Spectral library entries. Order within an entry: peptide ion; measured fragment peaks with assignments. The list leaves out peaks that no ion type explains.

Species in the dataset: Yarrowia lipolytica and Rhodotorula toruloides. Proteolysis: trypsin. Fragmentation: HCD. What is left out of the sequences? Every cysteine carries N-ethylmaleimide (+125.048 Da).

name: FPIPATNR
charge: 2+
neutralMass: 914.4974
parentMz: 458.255
ms2:
  558.299: 100.0  # y5
  245.127: 30.3  # b2
  671.384: 21.8  # y6
  217.132: 16.7  # a2
  120.080: 13.8  # imm F
  183.148: 13.6  # int PI-CO
  279.652: 12.5  # y5^2
  175.117: 11.9  # y1
  358.212: 8.5  # b3
  211.144: 7.5  # int PI
  768.433: 6.4  # y7
  461.245: 5.3  # y4
Match confidence: 99%